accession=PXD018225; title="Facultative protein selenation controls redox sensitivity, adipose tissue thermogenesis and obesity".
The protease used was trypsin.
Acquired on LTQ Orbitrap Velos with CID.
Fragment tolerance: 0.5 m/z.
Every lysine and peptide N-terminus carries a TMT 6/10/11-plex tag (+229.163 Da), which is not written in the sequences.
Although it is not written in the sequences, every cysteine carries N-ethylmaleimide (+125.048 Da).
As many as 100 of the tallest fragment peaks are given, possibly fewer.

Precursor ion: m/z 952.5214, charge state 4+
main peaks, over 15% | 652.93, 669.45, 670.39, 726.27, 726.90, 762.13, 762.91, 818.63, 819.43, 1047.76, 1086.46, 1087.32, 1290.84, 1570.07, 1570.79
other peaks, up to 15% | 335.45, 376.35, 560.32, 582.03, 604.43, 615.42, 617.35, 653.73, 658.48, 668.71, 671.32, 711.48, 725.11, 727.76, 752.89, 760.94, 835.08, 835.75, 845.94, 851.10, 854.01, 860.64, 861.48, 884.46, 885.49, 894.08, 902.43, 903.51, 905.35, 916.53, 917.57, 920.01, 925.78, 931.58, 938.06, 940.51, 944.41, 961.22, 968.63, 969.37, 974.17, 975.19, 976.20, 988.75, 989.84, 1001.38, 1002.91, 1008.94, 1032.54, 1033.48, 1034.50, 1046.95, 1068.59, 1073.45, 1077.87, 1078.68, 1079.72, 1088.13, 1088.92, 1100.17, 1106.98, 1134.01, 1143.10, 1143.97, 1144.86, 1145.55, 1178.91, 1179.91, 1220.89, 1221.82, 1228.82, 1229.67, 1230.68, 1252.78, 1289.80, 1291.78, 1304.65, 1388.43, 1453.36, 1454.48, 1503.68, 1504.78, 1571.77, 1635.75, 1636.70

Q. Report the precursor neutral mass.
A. 3806.056 Da, which is the difference m/z − 1.00728 multiplied by 4.

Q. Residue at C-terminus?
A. Residue: lysine (K).

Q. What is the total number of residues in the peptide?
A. 30 amino acid residues.

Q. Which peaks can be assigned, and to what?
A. 335.45 -> y4++; 376.35 -> y1; 582.03 -> b9++; 604.43 -> b4; 617.35 -> b10++; 652.93 -> b11++; 669.45 -> y4; 670.39 -> y4 iso1; 725.11 -> y16+++; 762.13 -> b13++; 818.63 -> b14++; 885.49 -> y6; 905.35 -> b7; 988.75 -> b18++ or y14++; 1032.54 -> y7; 1033.48 -> b8; 1034.50 -> b8 iso1; 1077.87 -> y16-H2O++; 1086.46 -> y16++; 1143.10 -> y17++; 1178.91 -> y18++; 1228.82 -> y9; 1229.67 -> y9 iso1; 1304.65 -> b11; 1504.78 -> b13-H2O; 1570.07 -> b26++; 1635.75 -> b14

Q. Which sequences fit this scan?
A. GSMVGPFQEAAFALPVSGMDKPVFTDPPVK
Est. probability: 99%

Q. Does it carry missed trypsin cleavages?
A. None were missed.